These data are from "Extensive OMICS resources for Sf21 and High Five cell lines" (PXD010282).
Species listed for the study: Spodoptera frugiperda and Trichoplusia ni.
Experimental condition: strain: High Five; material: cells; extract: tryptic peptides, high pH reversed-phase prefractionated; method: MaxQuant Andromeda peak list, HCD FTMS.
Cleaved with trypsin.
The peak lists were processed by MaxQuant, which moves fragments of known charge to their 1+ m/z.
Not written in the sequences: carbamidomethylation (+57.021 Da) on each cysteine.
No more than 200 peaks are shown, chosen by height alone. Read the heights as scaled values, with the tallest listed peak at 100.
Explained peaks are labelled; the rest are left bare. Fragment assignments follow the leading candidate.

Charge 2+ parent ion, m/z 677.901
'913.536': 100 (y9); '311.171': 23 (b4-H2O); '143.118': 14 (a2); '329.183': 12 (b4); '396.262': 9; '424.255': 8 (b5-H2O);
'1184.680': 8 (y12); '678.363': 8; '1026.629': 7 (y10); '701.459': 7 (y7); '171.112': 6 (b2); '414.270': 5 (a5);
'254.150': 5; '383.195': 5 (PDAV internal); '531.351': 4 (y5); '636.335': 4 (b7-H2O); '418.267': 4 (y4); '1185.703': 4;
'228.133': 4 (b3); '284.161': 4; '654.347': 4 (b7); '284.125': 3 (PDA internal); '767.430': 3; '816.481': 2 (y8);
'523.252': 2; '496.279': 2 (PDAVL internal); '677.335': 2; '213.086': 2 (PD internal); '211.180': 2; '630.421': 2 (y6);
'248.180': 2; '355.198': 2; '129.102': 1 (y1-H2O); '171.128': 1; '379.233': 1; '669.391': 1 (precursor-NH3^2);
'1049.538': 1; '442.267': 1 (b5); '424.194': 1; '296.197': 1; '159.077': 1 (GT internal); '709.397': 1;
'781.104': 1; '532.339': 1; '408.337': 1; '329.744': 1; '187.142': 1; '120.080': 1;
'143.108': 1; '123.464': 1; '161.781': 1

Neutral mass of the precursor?
Neutral mass: 1353.787 Da; formula: (m/z − 1.00728) × 2.

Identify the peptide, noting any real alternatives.
GIGTIPDAVLSALK (99%)

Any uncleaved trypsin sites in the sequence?
No.

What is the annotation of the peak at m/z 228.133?
Ion b3 is the peak at m/z 228.133: the first 3 residues (GIG), charge 1+.